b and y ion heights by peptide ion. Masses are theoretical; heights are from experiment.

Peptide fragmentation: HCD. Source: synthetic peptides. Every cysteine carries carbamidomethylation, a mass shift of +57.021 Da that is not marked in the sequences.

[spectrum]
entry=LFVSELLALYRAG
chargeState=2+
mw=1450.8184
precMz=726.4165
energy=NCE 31
             Mass RelativeIntensity        assignment
          1338.74                 3               y12
          1191.67                28               y11
          1092.60                46               y10
          1005.57                12                y9
           876.53                26                y8
           873.51                 2                b8
           802.47                 2                b7
           763.45                45                y7
           689.39                 6                b6
           650.36                61                y6
           579.32                30                y5
           576.30                 7                b5
           466.24                31                y4
           447.26                 4                b4
           360.23                12                b3
           303.18                17                y3
           261.16               100                b2

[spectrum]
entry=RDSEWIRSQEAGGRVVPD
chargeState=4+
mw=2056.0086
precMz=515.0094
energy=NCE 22
             Mass RelativeIntensity        assignment
           770.42                 1                y8
           699.38                 7                y7
           679.83                 2            b11 2+
           644.31                13            b10 2+
           609.65               100            b16 3+
           579.79                 5             b9 2+
           576.62                 5            b15 3+
           488.21                 2                b4
           429.87                 1            b10 3+
           231.10                27                y2
           134.04                 2                y1

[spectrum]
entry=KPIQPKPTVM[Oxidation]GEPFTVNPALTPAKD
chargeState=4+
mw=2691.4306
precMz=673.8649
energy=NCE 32
             Mass RelativeIntensity        assignment
          1322.71                10               b12
          1136.65                 1               b10
          1025.56                 4               y10
           989.61                 4                b9
           941.00                22            b17 2+
           926.49                21                y9
           883.98                22            b16 2+
           834.44                60            b15 2+
           812.45               100                y8
           783.92                53            b14 2+
           715.40                21                y7
           710.39                18            b13 2+
           692.45                 5                b6
           661.86                76            b12 2+
           660.02                 2            b18 3+
           644.36                31                y6
           597.34                 5            b11 2+
           568.83                 9            b10 2+
           564.35                 1                b5
           556.63                10            b15 3+
           531.28                41                y5
           495.31                 3             b9 2+
           473.93                 6            b13 3+
           467.30                17                b4
           463.75                12             y9 2+
           441.58                 4            b12 3+
           430.23                94                y4
           406.73                68             y8 2+
           398.56                 1            b11 3+
           379.55                 2            b10 3+
           339.24                11                b3
           333.18                 7                y3
           262.14                25                y2
           226.15                13                b2
           134.04                 4                y1

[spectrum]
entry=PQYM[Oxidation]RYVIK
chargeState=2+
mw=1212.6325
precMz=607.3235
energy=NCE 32
             Mass RelativeIntensity        assignment
          1116.59                10                y8
          1067.53                20                b8
           988.53                43                y7
           954.45                46                b7
           855.38                13                b6
           825.47                 6                y6
           692.32                 7                b5
           678.43                 6                y5
           558.80                19             y8 2+
           534.27                16             b8 2+
           522.33                 4                y4
           494.77                 4             y7 2+
           477.73                65             b7 2+
           428.19                51             b6 2+
           389.18                 7                b3
           359.27                 3                y3
           346.66                10             b5 2+
           260.20                61                y2
           226.12                99                b2
           147.11               100                y1

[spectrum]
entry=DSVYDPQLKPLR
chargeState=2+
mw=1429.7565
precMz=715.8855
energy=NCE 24
             Mass RelativeIntensity        assignment
          1256.65                 2               b11
          1228.70                 2               y10
          1129.64                29                y9
          1046.52                 3                b9
           966.57                29                y8
           918.42                13                b8
           851.55               100                y7
           805.34                 3                b7
           754.49                 2                y6
           658.37                35            y11 2+
           626.43                 6                y5
           614.86                20            y10 2+
           580.22                22                b5
           565.32                29             y9 2+
           513.35                16                y4
           483.79                16             y8 2+
           465.20                 8                b4
           426.28                76             y7 2+
           385.26                34                y3
           302.13                32                b3
           203.07                 7                b2
           175.12                 6                y1